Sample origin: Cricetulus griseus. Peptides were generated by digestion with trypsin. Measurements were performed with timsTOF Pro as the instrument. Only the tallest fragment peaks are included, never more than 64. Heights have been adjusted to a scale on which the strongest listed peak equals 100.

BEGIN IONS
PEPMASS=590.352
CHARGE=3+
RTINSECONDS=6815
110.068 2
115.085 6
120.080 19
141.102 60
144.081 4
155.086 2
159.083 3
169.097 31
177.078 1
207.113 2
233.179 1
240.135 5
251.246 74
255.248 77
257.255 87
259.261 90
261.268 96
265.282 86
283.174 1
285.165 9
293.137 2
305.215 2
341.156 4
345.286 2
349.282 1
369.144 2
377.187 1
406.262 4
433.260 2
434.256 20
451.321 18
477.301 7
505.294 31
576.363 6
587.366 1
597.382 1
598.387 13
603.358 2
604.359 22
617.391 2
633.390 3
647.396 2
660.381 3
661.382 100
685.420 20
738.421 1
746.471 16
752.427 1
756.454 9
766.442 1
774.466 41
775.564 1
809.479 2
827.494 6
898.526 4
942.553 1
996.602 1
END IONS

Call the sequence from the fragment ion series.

The precursor at m/z 590.352 with charge 3+ has a neutral mass of 1768.034 Da.

Reading from the C-terminal end, the y series starts at water plus a proton (19.018):
y1 451.321: +432.303 = K(+304.21)
y2 598.387: +147.066 = F
y3 685.420: +87.033 = S
y4 756.454: +71.034 = A
y5 827.494: +71.040 = A
y6 898.526: +71.032 = A
From the last y ion to the intact peptide (MH+): 870.52 = an unread stretch

b series from the N-terminal end, starting value H+ (1.007):
b1 434.256: +433.249 = E with the terminal +304.21
b2 505.294: +71.038 = A
b3 604.359: +99.065 = V
b4 661.382: +57.023 = G
b5 774.466: +113.084 = L/I
b7 942.553: +168.087 = maybe A + P; order not shown

From b 774.466, y 898.526 and the neutral mass: 97.06 = P

The peptide that matches is [+304.2071]-EAVGIPAAASFK[+304.2071], with a calculated mass of 1768.038 Da. Telling L from I takes more than these masses.

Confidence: 99%
Fragment assignments: 451.321 = y1+; 598.387 = y2+; 685.420 = y3+; 756.454 = y4+; 827.494 = y5+; 898.526 = y6+; 434.256 = b1+; 505.294 = b2+; 604.359 = b3+; 661.382 = b4+; 774.466 = b5+; 942.553 = b7+; 809.479 = y5-H2O+; 406.262 = a1+; 477.301 = a2+; 576.363 = a3+; 633.390 = a4+; 746.471 = a5+; 240.135 = int. PAA; 120.080 = F immonium; 305.215 = intact tag